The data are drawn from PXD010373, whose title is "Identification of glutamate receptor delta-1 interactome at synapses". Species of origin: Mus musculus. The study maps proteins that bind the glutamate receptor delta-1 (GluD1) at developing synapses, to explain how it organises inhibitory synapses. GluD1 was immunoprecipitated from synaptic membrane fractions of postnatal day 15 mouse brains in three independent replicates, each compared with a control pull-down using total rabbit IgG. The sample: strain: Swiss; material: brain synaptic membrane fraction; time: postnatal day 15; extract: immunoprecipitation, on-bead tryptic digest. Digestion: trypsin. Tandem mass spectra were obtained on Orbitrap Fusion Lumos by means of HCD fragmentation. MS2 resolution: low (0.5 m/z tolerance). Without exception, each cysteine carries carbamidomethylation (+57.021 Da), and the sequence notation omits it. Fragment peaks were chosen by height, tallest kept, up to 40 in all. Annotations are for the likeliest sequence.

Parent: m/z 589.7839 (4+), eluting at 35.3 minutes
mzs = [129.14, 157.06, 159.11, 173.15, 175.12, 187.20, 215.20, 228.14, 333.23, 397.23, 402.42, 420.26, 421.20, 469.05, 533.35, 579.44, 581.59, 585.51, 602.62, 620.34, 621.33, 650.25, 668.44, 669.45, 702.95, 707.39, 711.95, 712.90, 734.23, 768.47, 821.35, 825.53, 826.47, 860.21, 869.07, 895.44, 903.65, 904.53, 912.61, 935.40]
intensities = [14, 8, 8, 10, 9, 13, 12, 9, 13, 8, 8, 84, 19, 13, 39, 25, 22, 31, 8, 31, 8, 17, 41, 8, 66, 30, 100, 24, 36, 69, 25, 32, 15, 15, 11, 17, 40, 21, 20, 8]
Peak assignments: 129.14 -> a1; 175.12 -> y1; 228.14 -> y2-H2O; 333.23 -> y3; 397.23 -> b11+++; 420.26 -> y4; 421.20 -> y4 isotope; 533.35 -> y5; 620.34 -> y6; 621.33 -> y6 isotope; 668.44 -> b12++; 702.95 -> b13-H2O++; 707.39 -> y7; 711.95 -> b13++; 734.23 -> y21+++; 768.47 -> b14++; 821.35 -> y8; 825.53 -> b15++; 869.07 -> b16++; 903.65 -> b17-H2O++; 912.61 -> b17++
Match: RGVSGDREEN[Deamidated]SFSLNSSISSAR
Confidence in the match: fairly confident
PTMs: deamidation on N10; Elemental formula: C94H154N32O39; Calculated mass: 2355.1051 Da; Mass error: +0.6 ppm; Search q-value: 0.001; From protein: Microtubule-associated protein 2 (Map2, P20357); Protein positions: 1557-1578; Species: Mus musculus; Precursor neutral mass: 2355.106 Da; Order not fixed by the main ion series: G2-S11, S20-A21